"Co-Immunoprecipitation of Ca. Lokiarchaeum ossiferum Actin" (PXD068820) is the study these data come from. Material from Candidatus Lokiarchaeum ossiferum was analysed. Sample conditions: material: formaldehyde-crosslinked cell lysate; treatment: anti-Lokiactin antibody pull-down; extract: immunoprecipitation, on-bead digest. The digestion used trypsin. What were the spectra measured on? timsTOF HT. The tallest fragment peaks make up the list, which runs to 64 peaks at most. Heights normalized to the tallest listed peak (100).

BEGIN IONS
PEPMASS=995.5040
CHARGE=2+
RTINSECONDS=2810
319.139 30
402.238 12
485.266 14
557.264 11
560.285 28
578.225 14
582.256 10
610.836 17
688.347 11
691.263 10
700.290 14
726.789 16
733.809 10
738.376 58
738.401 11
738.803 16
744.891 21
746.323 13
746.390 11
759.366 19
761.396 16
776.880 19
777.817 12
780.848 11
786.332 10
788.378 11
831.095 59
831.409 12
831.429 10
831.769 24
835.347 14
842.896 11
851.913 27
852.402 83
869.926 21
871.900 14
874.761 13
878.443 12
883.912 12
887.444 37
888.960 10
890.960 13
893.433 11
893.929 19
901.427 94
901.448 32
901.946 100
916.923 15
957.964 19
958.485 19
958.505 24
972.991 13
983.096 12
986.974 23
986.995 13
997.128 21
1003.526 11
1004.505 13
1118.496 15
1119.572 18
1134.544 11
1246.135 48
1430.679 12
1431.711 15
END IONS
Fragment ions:
* 402.238 = y4
* 319.139 = b3 +NGF
* 560.285 = b5 +IQ
* 1003.526 = b9
* 1430.679 = b13
* 759.366 = b14(2+) +S
* 851.913 = b16(2+) +AN
* 901.448 = b17(2+) +V
* 957.964 = b18(2+) +L
* 842.896 = b16-H2O(2+)
* 986.974 = parent-NH3(2+)
Putative peptide: NGFIQSLKDDPSQSANVLG
P(correct): 0.99
Modified residues: none; Formula: C85H136N24O31; Bonds covered: 9 of 18; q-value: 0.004